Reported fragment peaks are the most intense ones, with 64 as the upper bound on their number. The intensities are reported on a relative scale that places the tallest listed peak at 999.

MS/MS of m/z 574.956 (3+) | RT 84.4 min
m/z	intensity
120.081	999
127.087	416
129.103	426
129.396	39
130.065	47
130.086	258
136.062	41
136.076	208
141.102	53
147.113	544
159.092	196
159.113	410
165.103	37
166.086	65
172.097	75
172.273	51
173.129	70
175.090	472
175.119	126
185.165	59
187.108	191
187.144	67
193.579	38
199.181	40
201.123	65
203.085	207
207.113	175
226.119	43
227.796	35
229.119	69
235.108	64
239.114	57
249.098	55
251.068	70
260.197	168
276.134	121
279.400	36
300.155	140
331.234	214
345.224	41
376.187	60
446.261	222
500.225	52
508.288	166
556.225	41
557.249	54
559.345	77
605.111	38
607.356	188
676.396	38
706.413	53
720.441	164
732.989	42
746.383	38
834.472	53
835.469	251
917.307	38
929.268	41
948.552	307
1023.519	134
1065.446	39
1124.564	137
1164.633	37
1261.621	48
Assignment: VSFQHTGMEFIDALK (0.99)
Modifications: none
Elemental formula: C78H119N19O23S
Calculated monoisotopic mass: 1721.8447 Da
Share of listed intensity explained: 53%
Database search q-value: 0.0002
Neutral mass: 1721.846 Da
Residues whose order the peaks leave open: V1-S2, F3-Q4, G7-E9
Ion assignments: 147.113 y1, 260.197 y2, 331.234 y3, 446.261 y4, 559.345 y5, 706.413 y6, 1023.519 y9, 1124.564 y10, 1261.621 y11, 187.108 b2, 129.103 y1-H2O, 130.086 y1-NH3, 500.225 b9-H2O++, 159.113 a2, 201.123 int. ID-CO, 207.113 int. SF-CO, 229.119 int. ID, 235.108 int. SF, 239.114 int. HT, 276.134 int. FQ, 300.155 int. IDA, 376.187 int. FID, 120.081 Imm-F

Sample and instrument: The protease here was trypsin. Source instrument: Q Exactive.